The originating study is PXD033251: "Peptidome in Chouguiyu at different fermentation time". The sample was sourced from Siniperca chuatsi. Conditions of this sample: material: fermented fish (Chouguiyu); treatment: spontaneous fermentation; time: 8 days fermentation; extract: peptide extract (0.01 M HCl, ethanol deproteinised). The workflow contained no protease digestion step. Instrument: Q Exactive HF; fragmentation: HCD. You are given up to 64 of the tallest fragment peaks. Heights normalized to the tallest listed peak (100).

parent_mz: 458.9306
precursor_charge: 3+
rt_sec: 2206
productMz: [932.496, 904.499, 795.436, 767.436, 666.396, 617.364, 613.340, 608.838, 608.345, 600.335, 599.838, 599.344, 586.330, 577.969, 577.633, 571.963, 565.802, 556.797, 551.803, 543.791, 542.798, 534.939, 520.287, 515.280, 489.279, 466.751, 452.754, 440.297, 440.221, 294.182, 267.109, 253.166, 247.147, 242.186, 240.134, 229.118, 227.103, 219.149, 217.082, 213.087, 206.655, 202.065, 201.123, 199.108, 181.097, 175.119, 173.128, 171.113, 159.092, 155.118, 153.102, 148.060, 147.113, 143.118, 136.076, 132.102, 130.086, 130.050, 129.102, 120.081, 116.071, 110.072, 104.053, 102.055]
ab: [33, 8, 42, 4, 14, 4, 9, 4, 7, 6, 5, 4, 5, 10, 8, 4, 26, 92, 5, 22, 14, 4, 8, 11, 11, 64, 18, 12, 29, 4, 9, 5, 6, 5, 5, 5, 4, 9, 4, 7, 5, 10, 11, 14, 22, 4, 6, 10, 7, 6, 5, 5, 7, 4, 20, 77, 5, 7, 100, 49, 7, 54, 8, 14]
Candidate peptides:
#1 LRVAPEEHPTLL (99%)
Chemical formula: C62H103N17O18; Intensity explained: 52%; Bond coverage: 7 of 11; Source protein: Skeletal muscle alpha-actin (Q6TKP3); Protein positions: 96-107; Measured neutral mass: 1373.770 Da
Fragment ions:
102.055 Imm-E
110.072 Imm-H
132.102 y1
143.118 int(VA-CO)
171.113 int(VA)
181.097 int(PT-H2O)
199.108 int(PT)
227.103 int(PE)
253.166 b2-NH3
267.109 int(EH)
440.297 b4
466.751 b8++
515.280 b9++
556.797 b10-H2O++
565.802 b10++
613.340 b11-H2O++
666.396 b6
795.436 b7
904.499 a8
932.496 b8